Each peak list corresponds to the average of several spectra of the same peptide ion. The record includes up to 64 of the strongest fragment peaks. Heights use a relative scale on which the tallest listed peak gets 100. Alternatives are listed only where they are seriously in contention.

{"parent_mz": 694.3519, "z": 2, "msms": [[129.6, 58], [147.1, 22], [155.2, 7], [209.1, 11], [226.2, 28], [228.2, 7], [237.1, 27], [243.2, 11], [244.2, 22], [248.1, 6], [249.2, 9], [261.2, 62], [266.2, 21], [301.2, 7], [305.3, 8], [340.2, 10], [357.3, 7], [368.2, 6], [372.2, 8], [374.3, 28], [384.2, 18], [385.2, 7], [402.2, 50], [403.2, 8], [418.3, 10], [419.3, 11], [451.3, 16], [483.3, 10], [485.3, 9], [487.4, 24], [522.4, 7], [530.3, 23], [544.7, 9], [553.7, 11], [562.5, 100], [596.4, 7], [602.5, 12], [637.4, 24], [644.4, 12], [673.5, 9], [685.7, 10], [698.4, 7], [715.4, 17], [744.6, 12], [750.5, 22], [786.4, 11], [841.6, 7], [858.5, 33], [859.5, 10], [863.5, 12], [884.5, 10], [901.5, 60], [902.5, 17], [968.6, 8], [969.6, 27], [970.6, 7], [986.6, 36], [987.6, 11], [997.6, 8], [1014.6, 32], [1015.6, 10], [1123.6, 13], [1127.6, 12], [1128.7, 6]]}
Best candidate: TYHQNAADILNK - confident, 99%
Modifications: none
Elemental formula: C60H94N18O20
Share of listed intensity explained: 70%
Backbone bonds with an ion: 10 of 11
Residues whose order the peaks leave open: T1-Y2
Marked peaks: 147.1 = y1 | 237.1 = a2 | 243.2 = y2-H2O | 244.2 = y2-NH3 | 248.1 = b2-NH3 | 261.2 = y2 | 357.3 = y3-NH3 | 374.3 = y3 or a3 | 384.2 = b3-H2O | 402.2 = b3 | 403.2 = b3+i | 451.3 = b8(2+) | 487.4 = y4 | 530.3 = b4 | 562.5 = y10(2+) | 602.5 = y5 | 644.4 = b5 | 673.5 = y6 | 698.4 = b6-NH3 | 715.4 = b6 | 744.6 = y7 | 786.4 = b7 | 841.6 = y8-NH3 | 858.5 = y8 | 859.5 = y8+i | 884.5 = b8-NH3 | 901.5 = b8 | 902.5 = b8+i | 969.6 = y9-NH3 | 970.6 = y9-NH3+i | 986.6 = y9 | 987.6 = y9+i | 1014.6 = b9 | 1015.6 = b9+i | 1123.6 = y10 | 1127.6 = b10 | 1128.7 = b10+i

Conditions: Source species: Zea mays. The peptide ions were fragmented by HCD. Fragments were measured at unit resolution, so match them within 0.5 m/z.